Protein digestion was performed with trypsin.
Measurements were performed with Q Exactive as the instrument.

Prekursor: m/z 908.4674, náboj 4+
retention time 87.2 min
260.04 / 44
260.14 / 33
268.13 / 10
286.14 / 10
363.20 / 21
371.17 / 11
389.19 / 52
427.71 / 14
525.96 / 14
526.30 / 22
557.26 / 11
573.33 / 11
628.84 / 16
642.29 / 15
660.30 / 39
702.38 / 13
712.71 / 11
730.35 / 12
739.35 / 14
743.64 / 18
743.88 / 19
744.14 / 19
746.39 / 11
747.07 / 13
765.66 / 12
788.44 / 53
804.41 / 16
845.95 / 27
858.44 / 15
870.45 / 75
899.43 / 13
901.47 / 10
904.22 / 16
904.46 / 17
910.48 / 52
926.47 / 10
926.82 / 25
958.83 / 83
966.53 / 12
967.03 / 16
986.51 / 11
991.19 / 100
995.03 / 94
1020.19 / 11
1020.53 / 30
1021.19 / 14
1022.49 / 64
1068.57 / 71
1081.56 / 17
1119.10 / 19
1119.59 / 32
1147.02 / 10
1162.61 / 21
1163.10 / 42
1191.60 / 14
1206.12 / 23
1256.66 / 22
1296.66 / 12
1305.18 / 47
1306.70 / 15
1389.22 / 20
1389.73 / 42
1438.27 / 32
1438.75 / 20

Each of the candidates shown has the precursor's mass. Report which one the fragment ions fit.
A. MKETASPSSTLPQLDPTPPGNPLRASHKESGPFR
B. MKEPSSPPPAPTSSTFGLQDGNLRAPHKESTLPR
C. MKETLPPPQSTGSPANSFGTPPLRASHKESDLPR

B, MKEPSSPPPAPTSSTFGLQDGNLRAPHKESTLPR. Match counts for b and y ions: 3 for A, 28 for B and 5 for C.

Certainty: 0.99
Identified fragments:
  573.33 y5
  702.38 y6 +E
  788.44 y14^2
  525.96 y14^3
  845.95 y15^2 +D
  966.53 y17^2 +LQ
  995.03 y18^2 +G
  1068.57 y19^2 +F
  712.71 y19^3
  1119.10 y20^2 +T
  746.39 y20^3
  1162.61 y21^2 +S
  1206.12 y22^2 +S
  804.41 y22^3
  1256.66 y23^2 +T
  1305.18 y24^2 +P
  870.45 y24^3
  1389.22 y26^2 +PA
  926.47 y26^3
  958.83 y27^3 +P
  991.19 y28^3 +P
  1081.56 y31^3 +PSS
  260.14 b2 +MK
  389.19 b3 +E
  660.30 b6 +PSS
  427.71 b8^2 +PP
  1022.49 b10 +PA
  1020.19 b29^3
  901.47 y16-NH3^2
  986.51 y18-NH3^2
  1296.66 y24-NH3^2
  371.17 b3-H2O
  642.29 b6-H2O
  739.35 b7-H2O
  904.22 prec-NH3^4
  268.13 internal-PTS-H2O
  286.14 internal-PTS
  363.20 internal-PPPA
  526.30 y14^3 iso1
  904.46 prec-NH3^4 iso1
  967.03 y17^2 iso1
  1020.53 b29^3 iso1
  1119.59 y20^2 iso1
  1163.10 y21^2 iso1
  1389.73 y26^2 iso1